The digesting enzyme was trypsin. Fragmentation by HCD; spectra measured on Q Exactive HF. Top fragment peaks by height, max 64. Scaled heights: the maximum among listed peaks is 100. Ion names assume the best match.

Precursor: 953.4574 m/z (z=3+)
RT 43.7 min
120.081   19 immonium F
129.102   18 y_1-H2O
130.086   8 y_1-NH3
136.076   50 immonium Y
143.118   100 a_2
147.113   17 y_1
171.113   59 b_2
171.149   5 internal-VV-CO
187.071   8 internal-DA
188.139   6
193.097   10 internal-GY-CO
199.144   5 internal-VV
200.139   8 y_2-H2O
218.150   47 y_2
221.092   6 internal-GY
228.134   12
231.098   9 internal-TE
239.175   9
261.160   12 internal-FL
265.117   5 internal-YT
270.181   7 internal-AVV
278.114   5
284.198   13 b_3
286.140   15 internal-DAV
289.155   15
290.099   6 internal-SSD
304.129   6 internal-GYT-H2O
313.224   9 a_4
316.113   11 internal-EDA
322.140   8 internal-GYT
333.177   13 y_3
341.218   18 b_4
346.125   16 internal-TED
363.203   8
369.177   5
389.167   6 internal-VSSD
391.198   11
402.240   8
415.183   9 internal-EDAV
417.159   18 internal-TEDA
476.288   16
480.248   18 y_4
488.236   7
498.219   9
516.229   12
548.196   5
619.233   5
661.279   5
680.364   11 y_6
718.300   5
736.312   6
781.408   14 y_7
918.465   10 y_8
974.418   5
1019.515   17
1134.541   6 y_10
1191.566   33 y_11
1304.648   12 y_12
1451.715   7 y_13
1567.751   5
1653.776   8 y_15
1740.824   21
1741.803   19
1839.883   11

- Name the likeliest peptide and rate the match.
  GILGYTEDAVVSSDFLGDTHTSIFDAK 0.90

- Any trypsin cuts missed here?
  Zero.